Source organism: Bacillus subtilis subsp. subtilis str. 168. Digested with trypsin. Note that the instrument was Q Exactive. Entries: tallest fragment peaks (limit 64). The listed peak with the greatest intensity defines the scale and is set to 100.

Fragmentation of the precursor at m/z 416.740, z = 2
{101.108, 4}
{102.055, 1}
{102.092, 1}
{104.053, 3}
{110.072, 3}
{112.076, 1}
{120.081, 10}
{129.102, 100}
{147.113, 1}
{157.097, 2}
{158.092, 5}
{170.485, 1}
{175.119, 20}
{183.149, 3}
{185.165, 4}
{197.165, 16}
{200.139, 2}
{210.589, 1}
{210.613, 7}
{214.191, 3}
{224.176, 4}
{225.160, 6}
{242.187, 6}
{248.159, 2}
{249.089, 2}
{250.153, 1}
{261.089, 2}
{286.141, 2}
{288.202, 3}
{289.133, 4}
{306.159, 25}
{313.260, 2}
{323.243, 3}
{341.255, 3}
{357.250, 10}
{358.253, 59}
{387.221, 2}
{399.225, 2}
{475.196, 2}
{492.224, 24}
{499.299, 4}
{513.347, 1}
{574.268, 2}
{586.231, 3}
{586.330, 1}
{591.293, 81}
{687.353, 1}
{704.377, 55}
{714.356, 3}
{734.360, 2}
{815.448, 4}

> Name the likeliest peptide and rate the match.
1) KLVGEMR, high, 99%

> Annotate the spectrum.
a1 = 101.108, immonium E = 102.055, immonium M = 104.053, int VG-28 = 129.102, int VG = 157.097, y1-17 = 158.092, y1 = 175.119, a2 = 214.191, b2-18 = 224.176, b2-17 = 225.160, b2 = 242.187, int EM = 261.089, int VGE = 286.141, y2-17 = 289.133, y2 = 306.159, a3 = 313.260, b3-18 = 323.243, b3 = 341.255, int LVGE = 399.225, y4-17 = 475.196, y4 = 492.224, y5-17 = 574.268, y5 = 591.293, y6-17 = 687.353, y6 = 704.377

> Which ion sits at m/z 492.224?
mz=492.224; ion=y4; description=the last 4 residues (GEMR), charge 1+

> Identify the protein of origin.
Iron-sulfur cluster carrier protein (salA, P50863), residues 9 to 15.

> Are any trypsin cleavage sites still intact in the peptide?
1; cleavage was missed after K1.

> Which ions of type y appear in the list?
y1, y2, y4, y5 and y6.